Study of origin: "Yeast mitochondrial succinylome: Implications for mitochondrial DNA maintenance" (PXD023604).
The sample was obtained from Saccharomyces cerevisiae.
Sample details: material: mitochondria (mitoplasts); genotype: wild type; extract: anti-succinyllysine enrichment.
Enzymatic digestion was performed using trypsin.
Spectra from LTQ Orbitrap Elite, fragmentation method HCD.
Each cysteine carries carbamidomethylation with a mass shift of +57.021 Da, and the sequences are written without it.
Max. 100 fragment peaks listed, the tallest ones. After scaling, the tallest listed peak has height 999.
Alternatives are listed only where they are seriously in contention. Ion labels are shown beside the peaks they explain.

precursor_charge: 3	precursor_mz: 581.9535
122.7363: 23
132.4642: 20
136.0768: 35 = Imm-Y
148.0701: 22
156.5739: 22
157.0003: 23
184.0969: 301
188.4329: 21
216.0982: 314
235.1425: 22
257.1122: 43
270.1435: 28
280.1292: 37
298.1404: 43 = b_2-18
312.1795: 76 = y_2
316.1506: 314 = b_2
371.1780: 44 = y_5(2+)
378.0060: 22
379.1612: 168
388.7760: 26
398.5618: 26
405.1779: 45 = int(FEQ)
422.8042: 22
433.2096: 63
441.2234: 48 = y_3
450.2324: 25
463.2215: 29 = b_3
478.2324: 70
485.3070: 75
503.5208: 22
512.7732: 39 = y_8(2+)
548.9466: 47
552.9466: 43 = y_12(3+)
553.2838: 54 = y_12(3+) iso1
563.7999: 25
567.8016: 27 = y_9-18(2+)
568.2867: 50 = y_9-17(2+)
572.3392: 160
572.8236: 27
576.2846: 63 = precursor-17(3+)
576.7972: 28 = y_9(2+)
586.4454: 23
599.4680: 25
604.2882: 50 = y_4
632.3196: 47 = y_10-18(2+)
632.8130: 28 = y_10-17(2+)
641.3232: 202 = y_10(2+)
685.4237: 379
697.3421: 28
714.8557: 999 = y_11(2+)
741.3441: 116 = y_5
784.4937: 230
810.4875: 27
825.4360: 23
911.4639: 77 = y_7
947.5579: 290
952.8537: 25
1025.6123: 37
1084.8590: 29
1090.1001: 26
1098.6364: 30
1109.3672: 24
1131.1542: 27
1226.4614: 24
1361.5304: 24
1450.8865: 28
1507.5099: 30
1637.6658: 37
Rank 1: SK(+100.02)FEQLGIHYEHR
Confidence: 99%
Mods: succinylation on K2 | Formula: C78H114N22O24 | Matched intensity: 45% | Source protein: Isocitrate dehydrogenase [NADP], mitochondrial (IDP1, P21954) | Residues: 254-266 | Species: Saccharomyces cerevisiae | Residues the ladder does not order: G7-I8, H12-R13